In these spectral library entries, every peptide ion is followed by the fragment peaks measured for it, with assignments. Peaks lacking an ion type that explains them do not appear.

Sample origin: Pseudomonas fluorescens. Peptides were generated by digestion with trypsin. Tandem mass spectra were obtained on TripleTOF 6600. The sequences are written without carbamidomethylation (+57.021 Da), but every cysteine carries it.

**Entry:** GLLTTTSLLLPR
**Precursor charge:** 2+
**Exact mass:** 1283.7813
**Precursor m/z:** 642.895
86.097 0.19 imm(L/I)
175.116 0.03 y1
203.102 0.04 internal TT
272.173 0.18 y2
284.193 0.07 b3
385.254 0.40 y3
468.274 0.05 b5-18
498.338 0.14 y4
569.337 0.03 b6-18
611.419 0.11 y5
674.375 0.03 b7
698.451 0.30 y6
787.456 0.04 b8
799.501 0.42 y7
882.530 0.04 b9-18
900.548 1.00 b9
995.610 0.06 b10-18
1001.592 0.94 y9
1013.625 0.19 b10
1114.684 0.09 y10
Estimated probability: 99%

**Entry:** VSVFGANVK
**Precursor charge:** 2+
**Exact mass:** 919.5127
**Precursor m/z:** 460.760
129.102 0.02 y1-18
187.107 0.02 b2
268.164 0.02 b3-18
488.284 0.10 y5
635.351 0.34 y6
734.424 0.14 y7
821.449 0.15 y8
920.520 1.00 parent
Estimated probability: 90%

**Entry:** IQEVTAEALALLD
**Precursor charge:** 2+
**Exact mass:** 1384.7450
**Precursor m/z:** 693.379
86.097 0.47 imm(L/I)
242.153 0.03 b2
247.130 0.24 y2
360.218 0.06 y3
371.194 0.04 b3
431.245 0.07 y4
470.257 0.05 b4
544.334 0.04 y5
615.370 0.08 y6
642.339 0.05 b6
771.383 0.26 b7
815.438 0.04 y8
824.413 0.04 b8-18
842.425 0.51 b8
898.490 0.05 y9-18
937.497 0.03 b9-18
955.510 0.05 b9
1009.532 0.03 b10-17
1026.547 1.00 b10
1139.636 0.63 b11
1252.720 0.42 b12
1385.751 0.12 parent
Estimated probability: 99%